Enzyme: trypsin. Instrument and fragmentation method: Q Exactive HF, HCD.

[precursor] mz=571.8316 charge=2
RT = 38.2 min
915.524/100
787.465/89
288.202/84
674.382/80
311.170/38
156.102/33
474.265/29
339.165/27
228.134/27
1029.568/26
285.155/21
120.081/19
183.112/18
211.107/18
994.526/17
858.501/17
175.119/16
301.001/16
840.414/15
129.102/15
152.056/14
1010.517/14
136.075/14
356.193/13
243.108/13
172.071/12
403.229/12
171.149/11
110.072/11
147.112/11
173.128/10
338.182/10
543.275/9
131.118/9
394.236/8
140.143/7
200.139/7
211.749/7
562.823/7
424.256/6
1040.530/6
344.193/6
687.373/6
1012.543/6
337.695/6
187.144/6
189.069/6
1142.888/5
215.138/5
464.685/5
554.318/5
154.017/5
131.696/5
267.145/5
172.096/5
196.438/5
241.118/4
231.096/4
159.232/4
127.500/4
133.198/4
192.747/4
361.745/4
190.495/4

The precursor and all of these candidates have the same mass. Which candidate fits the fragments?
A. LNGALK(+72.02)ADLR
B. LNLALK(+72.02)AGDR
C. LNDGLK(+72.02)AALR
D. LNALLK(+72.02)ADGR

The answer is A.

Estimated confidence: 90%
Peaks accounted for:
mz,ion
172.071,int NG
175.119,y1
200.139,a2
211.107,b2-NH3
228.134,b2
243.108,int NGA
267.145,b3-H2O
285.155,b3
288.202,y2
337.695,y5++
338.182,b4-H2O
339.165,b4-NH3
356.193,b4
394.236,y6++
403.229,y3
474.265,y4
562.823,parent-H2O++
674.382,y5
787.465,y6
858.501,y7
915.524,y8
1012.543,y9-NH3
1029.568,y9